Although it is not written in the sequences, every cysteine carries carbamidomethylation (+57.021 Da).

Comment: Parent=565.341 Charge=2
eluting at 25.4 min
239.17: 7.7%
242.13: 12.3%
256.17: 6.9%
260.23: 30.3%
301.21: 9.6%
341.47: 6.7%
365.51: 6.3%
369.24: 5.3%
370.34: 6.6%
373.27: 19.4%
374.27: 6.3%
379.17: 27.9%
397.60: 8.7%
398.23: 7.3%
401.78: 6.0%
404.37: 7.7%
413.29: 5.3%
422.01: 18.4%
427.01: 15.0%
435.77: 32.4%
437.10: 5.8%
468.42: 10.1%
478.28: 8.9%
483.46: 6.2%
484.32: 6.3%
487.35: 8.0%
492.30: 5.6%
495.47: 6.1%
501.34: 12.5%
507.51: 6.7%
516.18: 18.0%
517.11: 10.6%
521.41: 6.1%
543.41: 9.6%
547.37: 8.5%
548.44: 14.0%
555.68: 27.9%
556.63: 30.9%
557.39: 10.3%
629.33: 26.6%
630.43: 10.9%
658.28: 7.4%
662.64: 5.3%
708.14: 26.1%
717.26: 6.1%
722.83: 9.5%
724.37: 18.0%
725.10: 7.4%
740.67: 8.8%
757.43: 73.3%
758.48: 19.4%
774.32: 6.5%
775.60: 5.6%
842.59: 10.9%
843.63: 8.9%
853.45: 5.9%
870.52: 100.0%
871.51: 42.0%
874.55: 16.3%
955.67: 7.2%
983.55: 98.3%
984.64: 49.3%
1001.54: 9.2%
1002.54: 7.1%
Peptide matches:
1. VREMIQLLK [99%]
Modifications: none; Intensity explained: 62%; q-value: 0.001; Source protein: Kinetoplast polyadenylation/uridylation factor 1 (10C8.390, Q587F7); Residues: 625-633; Observed mass: 1128.667 Da
Interpreted peaks: b7 (870.52), b8 (983.55), b6 (757.43), b8+i (984.64), b7+i (871.51), b7^2 (435.77), precursor-H2O^2 (556.63), y2 (260.23), b6^2 (379.17), b5 (629.33), y3 (373.27), b6+i (758.48), b4 (516.18), y7 (874.55), y4 (501.34), b5+i (630.43), b2-NH3 (239.17), a8 (955.67), b2 (256.17), y4-NH3 (484.32), y3+i (374.27), b7-NH3 (853.45)

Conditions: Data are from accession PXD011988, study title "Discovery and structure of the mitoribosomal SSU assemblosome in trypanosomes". Taxon: Trypanosoma brucei brucei TREU927. Affinity-purified small subunit assembly intermediate of the Trypanosoma brucei mitochondrial ribosome was analysed by LC-MS/MS to inventory mitoribosomal proteins and maturation factors. The inventory supported a cryo-EM structure. No comparison groups are designed. Sample details: strain: TREU927; material: affinity-purified mitoribosomal small subunit assembly intermediate. Digestion was done with trypsin. Mass spectrometer: LTQ Orbitrap Elite. MS2 resolution: low (0.5 m/z tolerance).